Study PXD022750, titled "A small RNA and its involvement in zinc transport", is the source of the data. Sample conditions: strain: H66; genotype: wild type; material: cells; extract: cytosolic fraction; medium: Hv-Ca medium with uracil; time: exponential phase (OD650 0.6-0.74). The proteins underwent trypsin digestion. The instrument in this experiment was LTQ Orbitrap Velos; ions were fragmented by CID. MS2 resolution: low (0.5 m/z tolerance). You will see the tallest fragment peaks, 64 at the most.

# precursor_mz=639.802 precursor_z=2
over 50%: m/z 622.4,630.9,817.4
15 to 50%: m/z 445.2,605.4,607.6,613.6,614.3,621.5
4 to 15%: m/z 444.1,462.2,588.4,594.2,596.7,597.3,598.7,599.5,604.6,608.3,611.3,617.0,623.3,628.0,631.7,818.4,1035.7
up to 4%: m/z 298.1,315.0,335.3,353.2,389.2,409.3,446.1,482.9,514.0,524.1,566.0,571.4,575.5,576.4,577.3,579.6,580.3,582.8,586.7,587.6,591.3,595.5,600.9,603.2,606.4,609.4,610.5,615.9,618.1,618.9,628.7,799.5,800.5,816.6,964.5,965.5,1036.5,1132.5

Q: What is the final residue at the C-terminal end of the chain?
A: Lysine, K.

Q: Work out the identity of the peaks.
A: [(576.4, "y5"), (817.4, "y8 +PGS"), (964.5, "y9 +M[Oxidation]"), (1035.7, "y10 +A"), (462.2, "b4"), (444.1, "b4-H2O"), (445.2, "b4-NH3"), (630.9, "p-H2O(2+)"), (446.1, "b4-NH3 isotope"), (818.4, "y8 isotope"), (965.5, "y9 isotope"), (1036.5, "y10 isotope")]

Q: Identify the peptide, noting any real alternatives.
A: QDAM[Oxidation]PGSTNTIK
Match confidence: very strong

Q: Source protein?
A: cytochrome-c oxidase (coxB1, D4GVJ1), residues 178 to 189.

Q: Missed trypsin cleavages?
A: None were missed.

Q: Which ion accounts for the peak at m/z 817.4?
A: Peak m/z 817.4 -> y8: the last 8 residues (PGSTNTIK), charge 1+.

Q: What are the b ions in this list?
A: b4.